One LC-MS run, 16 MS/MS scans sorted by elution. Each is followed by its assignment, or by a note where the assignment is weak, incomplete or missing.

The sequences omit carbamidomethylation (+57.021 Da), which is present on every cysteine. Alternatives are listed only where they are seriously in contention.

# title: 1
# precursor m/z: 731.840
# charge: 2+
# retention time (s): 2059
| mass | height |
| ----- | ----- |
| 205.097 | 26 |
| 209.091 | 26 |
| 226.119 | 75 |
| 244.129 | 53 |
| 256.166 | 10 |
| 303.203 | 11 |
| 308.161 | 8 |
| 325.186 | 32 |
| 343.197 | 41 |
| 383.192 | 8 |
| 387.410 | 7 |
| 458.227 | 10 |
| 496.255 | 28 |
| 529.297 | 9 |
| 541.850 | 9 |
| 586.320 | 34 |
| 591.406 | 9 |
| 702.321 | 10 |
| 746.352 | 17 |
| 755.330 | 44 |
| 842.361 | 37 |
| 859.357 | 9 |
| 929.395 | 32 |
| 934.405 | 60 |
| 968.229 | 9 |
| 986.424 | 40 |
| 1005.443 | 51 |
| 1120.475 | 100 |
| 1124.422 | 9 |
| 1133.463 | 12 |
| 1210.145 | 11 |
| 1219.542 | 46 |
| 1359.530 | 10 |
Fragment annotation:
226.12	b2-H2O
244.13	b2
303.20	y3
325.19	b3-H2O
343.20	b3
383.19	int. PEGV
458.23	b4
529.30	y5
586.32	y6
746.35	y7
934.41	y9
1005.44	y10
1120.48	y11
1219.54	y12
First choice: DKVDAGMCGPEGVK (firm, 99%)
Formula: C59H99N17O22S2
Calculated mass: 1461.6592 Da
Source protein: Hemopexin (hpxa, A0A1S3PQV6)
Observed mass: 1461.665 Da

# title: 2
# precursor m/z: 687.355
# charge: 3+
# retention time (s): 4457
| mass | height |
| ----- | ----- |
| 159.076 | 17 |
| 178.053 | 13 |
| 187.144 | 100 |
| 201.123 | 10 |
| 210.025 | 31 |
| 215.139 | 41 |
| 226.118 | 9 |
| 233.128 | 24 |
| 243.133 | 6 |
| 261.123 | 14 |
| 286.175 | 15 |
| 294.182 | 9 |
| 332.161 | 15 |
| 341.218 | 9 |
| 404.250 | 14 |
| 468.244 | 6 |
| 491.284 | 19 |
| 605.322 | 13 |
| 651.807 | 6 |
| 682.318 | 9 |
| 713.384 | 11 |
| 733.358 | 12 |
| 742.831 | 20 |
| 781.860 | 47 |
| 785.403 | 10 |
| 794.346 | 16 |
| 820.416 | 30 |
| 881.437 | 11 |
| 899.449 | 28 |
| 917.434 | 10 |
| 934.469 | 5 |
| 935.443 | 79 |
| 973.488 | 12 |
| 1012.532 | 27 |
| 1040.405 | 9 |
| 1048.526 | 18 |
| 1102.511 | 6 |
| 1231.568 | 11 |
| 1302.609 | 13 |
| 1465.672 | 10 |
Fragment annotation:
159.08	a2
341.22	int. INL
404.25	y4
491.28	y5
605.32	y6
785.40	b7
820.42	y8
881.44	b8-H2O
899.45	b8
917.43	y9-H2O
935.44	y9
1012.53	b9
1048.53	y10
First choice: GELEDKINLLN(deam)SQNSGISK (good, 90%)
Formula: C86H146N24O34
Calculated mass: 2059.0433 Da
Source protein: Leucine-rich repeat-containing protein DDB_G0290503 isoform X1 (LOC106569441, A0ABM3CUI0)
Observed mass: 2059.043 Da

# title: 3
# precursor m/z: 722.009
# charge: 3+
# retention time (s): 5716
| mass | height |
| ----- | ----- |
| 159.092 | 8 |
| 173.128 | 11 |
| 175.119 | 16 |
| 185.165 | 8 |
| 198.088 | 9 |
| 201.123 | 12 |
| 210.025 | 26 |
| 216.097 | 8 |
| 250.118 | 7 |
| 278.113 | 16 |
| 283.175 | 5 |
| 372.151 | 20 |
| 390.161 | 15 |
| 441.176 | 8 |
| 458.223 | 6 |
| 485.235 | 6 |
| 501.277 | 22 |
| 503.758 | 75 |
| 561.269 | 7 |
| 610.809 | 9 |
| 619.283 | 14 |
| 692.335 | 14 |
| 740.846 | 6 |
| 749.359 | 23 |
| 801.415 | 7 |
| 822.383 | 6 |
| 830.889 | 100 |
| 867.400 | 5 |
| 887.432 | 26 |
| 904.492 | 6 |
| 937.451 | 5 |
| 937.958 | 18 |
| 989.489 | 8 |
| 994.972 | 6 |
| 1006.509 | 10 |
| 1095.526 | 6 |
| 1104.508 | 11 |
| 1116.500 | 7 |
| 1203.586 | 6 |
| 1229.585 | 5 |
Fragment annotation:
175.12	y1
198.09	int. NT-H2O
216.10	int. NT
250.12	int. YN-CO
278.11	int. YN
372.15	b4-H2O
390.16	b4
441.18	int. YNY
485.24	b5-H2O
503.76	y9++
561.27	y10++
610.81	y11++
692.34	y12++
740.85	y13-NH3++
749.36	y13++
801.42	y7-NH3
822.38	y14-NH3++
830.89	y14++
887.43	y15++
937.96	y16++
989.49	y9-NH3
1006.51	y9
1104.51	y10-NH3
1203.59	y11-NH3
First choice: SSNTIYNYVDGMSSALRER at M+1 (firm, 99%)
Formula: C90H143N27O33S
Calculated mass: 2162.0062 Da
Observed mass: 2163.005 Da (M+1 peak)

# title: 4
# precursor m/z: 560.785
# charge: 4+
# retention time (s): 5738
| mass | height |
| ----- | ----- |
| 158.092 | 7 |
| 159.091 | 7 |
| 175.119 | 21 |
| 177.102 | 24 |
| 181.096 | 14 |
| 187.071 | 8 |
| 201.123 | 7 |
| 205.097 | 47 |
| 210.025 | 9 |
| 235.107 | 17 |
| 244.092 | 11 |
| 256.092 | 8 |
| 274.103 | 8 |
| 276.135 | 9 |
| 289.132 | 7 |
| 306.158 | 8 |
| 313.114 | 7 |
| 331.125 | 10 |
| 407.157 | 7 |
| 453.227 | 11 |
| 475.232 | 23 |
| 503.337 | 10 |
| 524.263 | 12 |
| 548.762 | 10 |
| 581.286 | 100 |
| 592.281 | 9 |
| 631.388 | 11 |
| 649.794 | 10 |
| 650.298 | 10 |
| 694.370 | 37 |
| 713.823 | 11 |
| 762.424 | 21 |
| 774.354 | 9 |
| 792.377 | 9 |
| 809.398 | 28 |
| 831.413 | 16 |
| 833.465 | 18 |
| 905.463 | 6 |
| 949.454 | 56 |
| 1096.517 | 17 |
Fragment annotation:
407.16	b3
503.34	y4
631.39	y5
762.42	y6
833.47	y7
First choice: YQDFLGKEYM(ox)IAMQSLRK at M+3 (good, 90%)
Formula: C100H157N25O29S2
Calculated mass: 2236.1020 Da
Observed mass: 2239.111 Da (M+3 peak)

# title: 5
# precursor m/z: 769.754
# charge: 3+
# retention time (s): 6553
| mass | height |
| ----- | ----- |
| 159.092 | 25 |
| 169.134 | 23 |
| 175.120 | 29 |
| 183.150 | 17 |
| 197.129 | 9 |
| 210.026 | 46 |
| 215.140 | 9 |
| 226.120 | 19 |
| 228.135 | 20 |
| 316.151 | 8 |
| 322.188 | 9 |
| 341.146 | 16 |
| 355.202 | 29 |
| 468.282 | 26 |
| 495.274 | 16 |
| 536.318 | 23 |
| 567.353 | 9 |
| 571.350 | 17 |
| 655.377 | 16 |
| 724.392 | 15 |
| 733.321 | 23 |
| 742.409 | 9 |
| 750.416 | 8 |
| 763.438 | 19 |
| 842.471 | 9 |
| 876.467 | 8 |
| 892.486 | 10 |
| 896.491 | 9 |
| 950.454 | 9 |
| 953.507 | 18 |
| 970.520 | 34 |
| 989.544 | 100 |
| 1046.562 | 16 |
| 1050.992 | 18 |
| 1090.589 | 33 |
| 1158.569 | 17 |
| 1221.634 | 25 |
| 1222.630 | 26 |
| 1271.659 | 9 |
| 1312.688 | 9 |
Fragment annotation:
175.12	y1
197.13	int. IT-H2O
215.14	int. IT
226.12	b2-NH3
228.14	int. NI
316.15	int. SVE
322.19	y2
341.15	int. PEN
495.27	y8++
536.32	y4
655.38	b6
724.39	b7-H2O
742.41	b7
763.44	y6
892.49	y7
953.51	b9-NH3
970.52	b9
989.54	y8
1090.59	y9
1221.63	y10
1222.63	y10 isotope
First choice: NKEIAVSVEIMTPENITIFR at M+3 (firm, 99%)
Formula: C102H170N26O32S
Calculated mass: 2303.2195 Da
Observed mass: 2306.240 Da (M+3 peak)

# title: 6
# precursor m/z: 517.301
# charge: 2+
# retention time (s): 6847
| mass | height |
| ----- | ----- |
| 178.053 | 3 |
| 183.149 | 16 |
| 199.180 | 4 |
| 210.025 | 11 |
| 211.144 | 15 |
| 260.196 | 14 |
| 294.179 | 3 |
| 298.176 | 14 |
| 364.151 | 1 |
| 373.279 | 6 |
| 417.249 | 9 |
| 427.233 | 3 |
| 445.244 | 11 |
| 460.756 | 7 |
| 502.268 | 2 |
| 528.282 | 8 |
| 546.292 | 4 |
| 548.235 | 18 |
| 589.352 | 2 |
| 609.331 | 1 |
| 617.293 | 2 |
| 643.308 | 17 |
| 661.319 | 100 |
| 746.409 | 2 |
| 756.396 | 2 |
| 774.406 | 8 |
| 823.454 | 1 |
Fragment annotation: none
First choice: unassigned
Observed mass: 1032.587 Da

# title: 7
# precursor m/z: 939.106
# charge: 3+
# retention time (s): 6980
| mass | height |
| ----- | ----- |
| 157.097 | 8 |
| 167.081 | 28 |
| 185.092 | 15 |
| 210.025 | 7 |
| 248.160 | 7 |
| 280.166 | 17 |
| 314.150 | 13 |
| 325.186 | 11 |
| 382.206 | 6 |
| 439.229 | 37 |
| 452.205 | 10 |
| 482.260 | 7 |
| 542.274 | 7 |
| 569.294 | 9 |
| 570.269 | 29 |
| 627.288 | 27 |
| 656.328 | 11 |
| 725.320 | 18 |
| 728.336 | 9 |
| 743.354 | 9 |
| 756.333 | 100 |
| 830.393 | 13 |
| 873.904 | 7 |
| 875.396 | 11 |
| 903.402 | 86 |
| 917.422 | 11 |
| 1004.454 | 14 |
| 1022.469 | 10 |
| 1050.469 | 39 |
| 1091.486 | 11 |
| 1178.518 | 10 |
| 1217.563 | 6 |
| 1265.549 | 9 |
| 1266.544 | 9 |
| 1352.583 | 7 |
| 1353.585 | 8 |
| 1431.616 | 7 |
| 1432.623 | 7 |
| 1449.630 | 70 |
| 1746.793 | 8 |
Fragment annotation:
280.17	b3-H2O
439.23	y7++
482.26	b5
569.29	y9++
1050.47	y18-H2O++
First choice: VTPPSQSCN(deam)TTVDTSTM(ox)LSRCSVLR at M+1 (tentative, 40%) or VTPPSQ(deam)SCNTTVDTSTM(ox)LSRCSVLR at M+1 (speculative, 15%) or VTPPSQSCNTTVDTSTM(ox)LSRCSVLR at M+2 (speculative, 5%) or something else (tentative, 40%)
Deamidation and a 13C precursor both add about 1 Da.
Observed mass: 2814.296 Da (M+1 peak)

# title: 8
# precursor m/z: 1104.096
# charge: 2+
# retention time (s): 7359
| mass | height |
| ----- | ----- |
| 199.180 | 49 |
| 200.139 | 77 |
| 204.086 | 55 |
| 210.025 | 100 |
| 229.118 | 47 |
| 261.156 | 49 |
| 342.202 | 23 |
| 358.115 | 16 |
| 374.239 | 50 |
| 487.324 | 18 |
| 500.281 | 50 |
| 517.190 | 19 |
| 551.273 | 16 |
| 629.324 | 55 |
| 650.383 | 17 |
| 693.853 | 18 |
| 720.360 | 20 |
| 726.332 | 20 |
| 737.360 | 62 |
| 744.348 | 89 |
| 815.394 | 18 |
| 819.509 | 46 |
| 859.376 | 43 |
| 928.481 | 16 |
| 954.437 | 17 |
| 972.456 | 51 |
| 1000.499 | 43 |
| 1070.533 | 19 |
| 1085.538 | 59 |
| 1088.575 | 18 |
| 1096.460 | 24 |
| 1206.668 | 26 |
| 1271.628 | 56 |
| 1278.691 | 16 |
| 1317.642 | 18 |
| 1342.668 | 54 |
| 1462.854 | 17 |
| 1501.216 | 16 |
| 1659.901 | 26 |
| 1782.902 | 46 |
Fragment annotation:
261.16	y2
374.24	y3
487.32	y4
517.19	b5
650.38	y5
720.36	b15-NH3++
726.33	b7-H2O
744.35	b7
815.39	b8
928.48	b9
1070.53	b11
1206.67	y11
First choice: TDQGDKVALAAVDTAVYILNK at M+2 (firm, 99%)
Formula: C97H161N25O33
Calculated mass: 2204.1689 Da
Observed mass: 2206.177 Da (M+2 peak)

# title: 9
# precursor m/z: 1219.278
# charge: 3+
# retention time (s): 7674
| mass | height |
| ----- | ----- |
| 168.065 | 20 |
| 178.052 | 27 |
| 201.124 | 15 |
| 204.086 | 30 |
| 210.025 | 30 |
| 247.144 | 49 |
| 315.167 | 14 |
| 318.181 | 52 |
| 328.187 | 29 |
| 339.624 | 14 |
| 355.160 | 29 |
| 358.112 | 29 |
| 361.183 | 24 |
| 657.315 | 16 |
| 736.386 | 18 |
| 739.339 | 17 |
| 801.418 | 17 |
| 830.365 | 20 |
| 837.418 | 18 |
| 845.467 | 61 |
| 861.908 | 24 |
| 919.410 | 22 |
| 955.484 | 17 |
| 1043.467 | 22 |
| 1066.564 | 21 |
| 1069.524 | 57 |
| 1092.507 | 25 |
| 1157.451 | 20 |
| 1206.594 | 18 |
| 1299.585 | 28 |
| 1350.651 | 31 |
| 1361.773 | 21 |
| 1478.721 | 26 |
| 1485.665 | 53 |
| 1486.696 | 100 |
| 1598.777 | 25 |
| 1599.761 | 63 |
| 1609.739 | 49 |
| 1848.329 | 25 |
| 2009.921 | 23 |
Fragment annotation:
315.17	int. KEG
328.19	b3
361.18	y3
736.39	y6
861.91	y15++
1069.52	y9
1206.59	y10
1350.65	y12
1478.72	y13
1598.78	y29-H2O++
1609.74	y14
2009.92	y18
First choice: VLDLKEGESYLLIGDTADLMQSGHGFEYVLGER at M+1 (good, 90%)
Formula: C162H252N40O54S
Calculated mass: 3653.7923 Da
Source protein: LOW QUALITY PROTEIN: complement C3 (LOC106586139, A0A1S3PMF1)
Observed mass: 3654.812 Da (M+1 peak)

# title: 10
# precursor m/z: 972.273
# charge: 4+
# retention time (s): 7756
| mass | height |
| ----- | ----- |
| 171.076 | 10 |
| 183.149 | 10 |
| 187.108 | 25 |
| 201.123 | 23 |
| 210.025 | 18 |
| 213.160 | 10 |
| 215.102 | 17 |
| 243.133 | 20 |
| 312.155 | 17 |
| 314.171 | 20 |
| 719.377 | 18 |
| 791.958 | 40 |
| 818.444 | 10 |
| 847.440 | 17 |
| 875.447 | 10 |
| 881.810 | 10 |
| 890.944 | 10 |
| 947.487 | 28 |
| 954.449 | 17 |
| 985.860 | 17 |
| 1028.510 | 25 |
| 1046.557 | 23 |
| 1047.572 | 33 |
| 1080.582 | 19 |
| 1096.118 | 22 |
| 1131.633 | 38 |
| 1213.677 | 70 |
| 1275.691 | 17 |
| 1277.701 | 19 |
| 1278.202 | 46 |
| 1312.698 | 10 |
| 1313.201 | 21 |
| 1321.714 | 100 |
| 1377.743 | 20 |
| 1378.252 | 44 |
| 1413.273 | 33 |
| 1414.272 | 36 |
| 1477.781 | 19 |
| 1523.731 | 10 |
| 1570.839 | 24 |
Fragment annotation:
171.08	b2-H2O
314.17	int. ALE
719.38	y6
791.96	y14++
818.44	y7
947.49	y8
1046.56	y9
1096.12	y19++
1131.63	y20++
1275.69	y11
1277.70	y22++
1278.20	y22++ isotope
1312.70	y23-NH3++
1313.20	y23-NH3++ isotope
1377.74	y24++
1378.25	y24++ isotope
1413.27	y25++
1477.78	y26++
First choice: STQDTIVALEALSEYALNRPQPPITKVEVQFTAPR at M+3 (good, 90%)
Formula: C173H280N46O55
Calculated mass: 3882.0527 Da
Source protein: Complement C4 (LOC106573398, A0ABM3EVL7)
Observed mass: 3885.063 Da (M+3 peak)

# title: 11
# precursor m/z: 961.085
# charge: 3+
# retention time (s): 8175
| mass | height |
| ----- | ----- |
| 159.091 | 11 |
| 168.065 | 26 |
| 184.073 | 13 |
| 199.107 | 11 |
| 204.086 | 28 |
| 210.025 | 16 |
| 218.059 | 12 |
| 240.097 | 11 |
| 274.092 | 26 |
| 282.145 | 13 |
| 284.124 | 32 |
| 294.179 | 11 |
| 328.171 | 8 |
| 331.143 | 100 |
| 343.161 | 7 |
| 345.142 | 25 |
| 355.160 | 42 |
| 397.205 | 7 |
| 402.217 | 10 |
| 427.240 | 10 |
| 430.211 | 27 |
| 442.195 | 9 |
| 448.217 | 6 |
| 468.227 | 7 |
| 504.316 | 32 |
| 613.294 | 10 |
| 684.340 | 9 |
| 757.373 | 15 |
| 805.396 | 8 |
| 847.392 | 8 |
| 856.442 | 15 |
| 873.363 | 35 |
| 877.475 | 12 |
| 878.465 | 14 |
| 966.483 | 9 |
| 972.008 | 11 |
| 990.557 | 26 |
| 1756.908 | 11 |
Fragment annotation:
218.06	b2
284.12	int. PGE
328.17	int. PVM
331.14	b3
345.14	y2
355.16	int. APGE
402.22	a4
427.24	int. VPVM
430.21	b4
442.20	int. PGEAS
684.34	int. PVMVEQ
757.37	b7
856.44	b8
873.36	y8
First choice: CGLVPVMVEQYDADLCSAPGEASSYY (good, 90%)
Formula: C124H185N29O44S3
Calculated mass: 2880.2292 Da
Observed mass: 2880.233 Da

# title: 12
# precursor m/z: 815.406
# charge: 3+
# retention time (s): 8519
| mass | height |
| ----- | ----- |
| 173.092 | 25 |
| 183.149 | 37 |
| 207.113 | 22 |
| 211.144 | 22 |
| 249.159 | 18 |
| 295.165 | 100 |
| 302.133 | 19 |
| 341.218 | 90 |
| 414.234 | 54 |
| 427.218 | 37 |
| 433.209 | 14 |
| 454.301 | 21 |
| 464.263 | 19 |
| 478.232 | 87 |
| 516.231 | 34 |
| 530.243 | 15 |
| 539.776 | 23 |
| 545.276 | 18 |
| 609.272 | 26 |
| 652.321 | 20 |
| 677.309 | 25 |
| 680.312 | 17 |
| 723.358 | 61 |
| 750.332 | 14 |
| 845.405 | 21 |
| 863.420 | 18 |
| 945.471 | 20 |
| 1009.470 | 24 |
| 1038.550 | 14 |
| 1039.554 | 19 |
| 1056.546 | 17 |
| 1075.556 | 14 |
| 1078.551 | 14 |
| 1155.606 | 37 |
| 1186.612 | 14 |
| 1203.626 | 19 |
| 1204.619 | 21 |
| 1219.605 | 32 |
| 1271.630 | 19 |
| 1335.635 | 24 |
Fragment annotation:
173.09	b2
302.13	b3
414.23	y4-CH4SO
427.22	int. PLTD
433.21	int. PSFT
478.23	y4
530.24	b5
545.28	y5-CH4SO
609.27	y5
677.31	b6
680.31	y6
945.47	y9-CH4SO
1009.47	y9
1155.61	y11-CH4SO
1219.61	y11
First choice: TAELDFPSFTIPLTDLAMPSM(ox)K at M+3 (good, 85%) or something else (speculative, 15%)
Formula: C110H173N23O35S2
Calculated mass: 2440.1906 Da
Source protein: Apolipoprotein B-100 isoform X1 (apobb.1, A0A1S3M8X5)
Observed mass: 2443.196 Da (M+3 peak)

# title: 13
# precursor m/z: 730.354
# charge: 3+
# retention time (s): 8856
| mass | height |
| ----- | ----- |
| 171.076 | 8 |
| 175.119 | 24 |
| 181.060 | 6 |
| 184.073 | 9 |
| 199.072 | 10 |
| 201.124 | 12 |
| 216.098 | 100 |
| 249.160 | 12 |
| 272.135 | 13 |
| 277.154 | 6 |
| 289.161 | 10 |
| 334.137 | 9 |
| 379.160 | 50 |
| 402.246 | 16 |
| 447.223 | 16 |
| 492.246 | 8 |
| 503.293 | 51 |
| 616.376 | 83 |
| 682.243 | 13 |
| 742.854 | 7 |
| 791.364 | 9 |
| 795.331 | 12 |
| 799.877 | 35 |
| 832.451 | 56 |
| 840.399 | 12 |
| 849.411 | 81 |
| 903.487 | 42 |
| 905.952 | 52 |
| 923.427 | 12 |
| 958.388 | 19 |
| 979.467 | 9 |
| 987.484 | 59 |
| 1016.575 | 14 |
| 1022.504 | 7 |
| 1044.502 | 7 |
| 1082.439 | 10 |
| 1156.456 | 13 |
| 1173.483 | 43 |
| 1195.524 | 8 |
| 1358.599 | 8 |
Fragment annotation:
175.12	y1
199.07	b2-NH3
216.10	b2
249.16	int. YI-CO
272.14	y2-NH3
277.15	int. YI
289.16	y2
379.16	b3
402.25	y3
492.25	b4
503.29	y4
616.38	y5
742.85	y13++
791.36	y14-NH3++
799.88	y14++
832.45	y7
840.40	y15-H2O++
849.41	y15++
903.49	y8
905.95	y16++
987.48	y17++
1016.58	y9
1044.50	y18++
1156.46	b10-NH3
1173.48	b10
First choice: TNYIVNAMEDIATDITLNR, carrying a sodium ion in place of a proton (+21.982 Da) at an undetermined site (good, 90%)
Observed mass: 2188.040 Da

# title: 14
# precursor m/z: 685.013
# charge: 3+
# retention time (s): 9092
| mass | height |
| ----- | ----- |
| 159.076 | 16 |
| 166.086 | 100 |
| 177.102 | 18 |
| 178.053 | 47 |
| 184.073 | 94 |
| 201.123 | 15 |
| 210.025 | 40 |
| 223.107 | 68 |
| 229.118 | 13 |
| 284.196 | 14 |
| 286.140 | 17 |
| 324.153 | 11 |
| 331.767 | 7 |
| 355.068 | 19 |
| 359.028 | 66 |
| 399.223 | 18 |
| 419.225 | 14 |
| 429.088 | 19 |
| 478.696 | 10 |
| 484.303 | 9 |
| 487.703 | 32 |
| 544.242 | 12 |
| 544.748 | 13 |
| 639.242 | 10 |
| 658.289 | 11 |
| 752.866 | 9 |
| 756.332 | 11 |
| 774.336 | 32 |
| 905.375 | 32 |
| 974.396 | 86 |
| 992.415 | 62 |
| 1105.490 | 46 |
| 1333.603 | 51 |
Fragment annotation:
159.08	int. TG
166.09	y1
184.07	b2-H2O
201.12	int. SI
223.11	y2
229.12	int. LD
284.20	int. IGL
286.14	int. DIG
324.15	y3
399.22	int. LDIG
419.23	y4-H2O
487.70	b9-H2O++
544.24	b10-H2O++
544.75	b10-H2O++ isotope
774.34	b7
905.38	b8
974.40	b9-H2O
992.42	b9
1105.49	b10
1333.60	b12
First choice: NSERDATMSILDIGLLTGF (good, 90%)
Formula: C88H145N23O31S
Calculated mass: 2052.0198 Da
Observed mass: 2052.017 Da

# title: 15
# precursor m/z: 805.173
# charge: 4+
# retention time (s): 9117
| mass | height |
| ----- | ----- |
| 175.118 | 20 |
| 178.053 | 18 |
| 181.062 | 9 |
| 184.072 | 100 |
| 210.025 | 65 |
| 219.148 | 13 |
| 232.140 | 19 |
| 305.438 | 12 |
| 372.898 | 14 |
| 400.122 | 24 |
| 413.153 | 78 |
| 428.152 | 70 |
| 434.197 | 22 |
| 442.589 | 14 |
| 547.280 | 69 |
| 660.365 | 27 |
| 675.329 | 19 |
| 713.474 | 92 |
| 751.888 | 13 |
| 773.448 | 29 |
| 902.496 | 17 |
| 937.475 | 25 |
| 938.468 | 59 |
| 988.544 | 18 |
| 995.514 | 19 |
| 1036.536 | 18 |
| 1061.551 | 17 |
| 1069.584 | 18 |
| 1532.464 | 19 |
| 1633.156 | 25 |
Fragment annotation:
175.12	y1
232.14	y2
434.20	y4
547.28	y5
660.37	y6
773.45	y7
902.50	y8
995.51	b28+++
First choice: EGSN(deam)GALHLMSSLIKPAQTTLYELLISDGR at M+2 (tentative, 55%) or something else (tentative, 45%)
Observed mass: 3216.663 Da (M+2 peak)

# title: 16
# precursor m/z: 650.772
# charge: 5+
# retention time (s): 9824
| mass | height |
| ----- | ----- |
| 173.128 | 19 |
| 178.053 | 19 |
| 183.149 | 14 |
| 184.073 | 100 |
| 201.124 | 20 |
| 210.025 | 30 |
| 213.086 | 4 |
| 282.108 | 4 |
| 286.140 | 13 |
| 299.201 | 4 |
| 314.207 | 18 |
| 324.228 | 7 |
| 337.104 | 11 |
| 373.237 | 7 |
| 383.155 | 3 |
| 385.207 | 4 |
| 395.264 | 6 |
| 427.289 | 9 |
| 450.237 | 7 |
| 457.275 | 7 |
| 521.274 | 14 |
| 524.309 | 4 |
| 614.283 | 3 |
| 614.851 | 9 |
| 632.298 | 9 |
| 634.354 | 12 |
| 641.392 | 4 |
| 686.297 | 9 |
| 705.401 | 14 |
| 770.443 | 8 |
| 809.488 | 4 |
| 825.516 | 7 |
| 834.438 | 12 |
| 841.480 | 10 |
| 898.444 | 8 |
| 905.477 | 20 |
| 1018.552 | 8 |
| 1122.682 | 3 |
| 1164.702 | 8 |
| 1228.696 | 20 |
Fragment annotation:
173.13	a2
201.12	b2
286.14	int. LGD
314.21	b3
324.23	int. PLI
385.21	int. GDLV
395.26	int. PLIA
427.29	b4
450.24	y4
457.28	y5-CH4SO
521.27	y5
524.31	int. PLIAE
614.85	y12++
634.35	y6
705.40	y7
770.44	y8-CH4SO
834.44	y8
841.48	y9-CH4SO
905.48	y9
1018.55	y10
1122.68	b11
1164.70	y12-CH4SO
1228.70	y12
First choice: SLILVGLAQNLPDSTLGDLVPLIAEALAM(ox)GVK at M+2 (good, 90%)
Formula: C146H251N35O45S
Calculated mass: 3246.8149 Da
Observed mass: 3248.824 Da (M+2 peak)

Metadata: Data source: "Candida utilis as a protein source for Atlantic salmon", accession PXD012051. Organism of origin: Salmo salar. Recorded for this sample: material: blood plasma. The digest was prepared with trypsin. The mass spectrometer used for acquisition was Q Exactive.